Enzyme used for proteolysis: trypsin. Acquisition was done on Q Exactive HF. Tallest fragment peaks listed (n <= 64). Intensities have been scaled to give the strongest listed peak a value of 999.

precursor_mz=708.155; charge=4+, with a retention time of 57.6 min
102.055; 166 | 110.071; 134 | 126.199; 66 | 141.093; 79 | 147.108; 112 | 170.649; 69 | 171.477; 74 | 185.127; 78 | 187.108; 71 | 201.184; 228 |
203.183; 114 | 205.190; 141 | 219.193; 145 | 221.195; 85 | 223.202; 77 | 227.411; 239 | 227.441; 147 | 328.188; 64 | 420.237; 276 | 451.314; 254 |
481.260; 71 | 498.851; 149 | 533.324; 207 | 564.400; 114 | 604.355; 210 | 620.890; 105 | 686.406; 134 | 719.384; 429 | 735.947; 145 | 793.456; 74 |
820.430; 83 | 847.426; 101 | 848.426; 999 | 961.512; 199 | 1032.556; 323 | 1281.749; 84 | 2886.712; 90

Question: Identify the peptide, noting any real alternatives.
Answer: (+304.21)-DLADEIALVDVMEDK(+304.21)LK(+304.21), probability 99%

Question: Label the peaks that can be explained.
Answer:
y(1): 451.314
y(2): 564.400
y(3)++: 498.851
y(5)++: 620.890
y(6)++: 686.406
y(7)++: 735.947
y(8)++: 793.456
b(1): 420.237
b(2): 533.324
b(3): 604.355
b(4): 719.384
b(5): 848.426
b(6): 961.512
b(7): 1032.556
a(5): 820.430
internal LA: 185.127
imm(E): 102.055

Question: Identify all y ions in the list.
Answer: y1, y2, y3, y5, y6, y7 and y8.